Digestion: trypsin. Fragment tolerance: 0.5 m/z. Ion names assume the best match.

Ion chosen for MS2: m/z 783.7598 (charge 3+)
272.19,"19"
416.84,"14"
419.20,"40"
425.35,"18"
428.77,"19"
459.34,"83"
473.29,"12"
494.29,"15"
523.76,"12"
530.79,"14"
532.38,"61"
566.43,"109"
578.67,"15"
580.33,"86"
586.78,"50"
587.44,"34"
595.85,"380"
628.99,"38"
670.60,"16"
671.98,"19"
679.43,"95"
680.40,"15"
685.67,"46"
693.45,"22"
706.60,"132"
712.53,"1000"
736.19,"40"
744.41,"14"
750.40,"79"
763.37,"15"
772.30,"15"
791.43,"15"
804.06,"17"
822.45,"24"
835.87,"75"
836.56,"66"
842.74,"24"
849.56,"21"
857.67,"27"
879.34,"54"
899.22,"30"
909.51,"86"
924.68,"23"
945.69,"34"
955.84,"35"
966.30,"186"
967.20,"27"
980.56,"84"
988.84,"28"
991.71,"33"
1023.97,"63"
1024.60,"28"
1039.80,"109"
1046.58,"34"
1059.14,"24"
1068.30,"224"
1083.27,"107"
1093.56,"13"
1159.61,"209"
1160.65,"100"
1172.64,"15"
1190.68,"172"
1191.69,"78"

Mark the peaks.
y3 419.20, y4 532.38, y5 679.43, y6 750.40, y7 879.34, y8 980.56, y10 1190.68, y10^2 595.85, y14^2 842.74, y15^2 899.22, y16^2 955.84, y18^2 1068.30, y18^3 712.53, b9 1046.58, b10 1159.61, b10^2 580.33, b11^2 628.99, b12^2 685.67, b13^2 736.19, b16^2 909.51, b17^2 966.30, b18^2 1039.80, b19^2 1083.27, y18-H2O^2 1059.14, y5 isotope 680.40, b10 isotope 1160.65, y10 isotope 1191.69

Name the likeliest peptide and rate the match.
1. DVPQIIWHGLPLTEAFLFSR(+10.01) (99%)